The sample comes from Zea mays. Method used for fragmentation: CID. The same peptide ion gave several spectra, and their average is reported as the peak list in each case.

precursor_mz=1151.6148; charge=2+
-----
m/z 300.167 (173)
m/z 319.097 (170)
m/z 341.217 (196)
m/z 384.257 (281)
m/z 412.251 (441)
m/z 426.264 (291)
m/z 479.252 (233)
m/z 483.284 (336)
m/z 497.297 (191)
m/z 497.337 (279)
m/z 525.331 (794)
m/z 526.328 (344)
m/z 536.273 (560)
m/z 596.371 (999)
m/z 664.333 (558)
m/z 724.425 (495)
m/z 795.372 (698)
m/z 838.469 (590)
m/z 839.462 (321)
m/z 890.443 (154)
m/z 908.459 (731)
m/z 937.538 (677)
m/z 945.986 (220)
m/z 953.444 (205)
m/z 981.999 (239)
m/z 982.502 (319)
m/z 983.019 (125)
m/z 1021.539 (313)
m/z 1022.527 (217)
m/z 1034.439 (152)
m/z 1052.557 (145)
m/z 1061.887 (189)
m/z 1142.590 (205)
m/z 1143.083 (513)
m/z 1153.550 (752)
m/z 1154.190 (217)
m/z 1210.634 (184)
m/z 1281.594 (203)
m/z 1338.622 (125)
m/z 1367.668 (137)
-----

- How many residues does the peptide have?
  It contains 23 residues.

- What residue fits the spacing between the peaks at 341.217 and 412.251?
  With a residue mass of 71.037, alanine (A) matches the gap of 71.034.

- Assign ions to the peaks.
  479.252 is y4, 536.273 is y5 +G, 664.333 is y6 +Q, 795.372 is y7 +M, 908.459 is y8 +L, 1021.539 is y9 +I, 945.986 is y18++, 341.217 is b4, 412.251 is b5 +A, 525.331 is b6 +I, 596.371 is b7 +A, 724.425 is b8 +Q, 838.469 is b9 +N, 937.538 is b10 +V, 1052.557 is b11 +D, 1210.634 is b13 +TG, 1022.527 is y20-NH3++, 384.257 is a5, 497.337 is a6, 1142.590 is precursor-H2O++, 1143.083 is precursor-NH3++, 526.328 is b6 13C, 839.462 is b9 13C

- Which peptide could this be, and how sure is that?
  - GLAVAIAQNVDTGAILMQGFANK [very strong]

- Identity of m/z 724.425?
  The identity of the m/z 724.425 peak is b8: the first 8 residues (GLAVAIAQ), charge 1+.

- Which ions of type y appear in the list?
  y4, y5, y6, y7, y8, y9 and y18.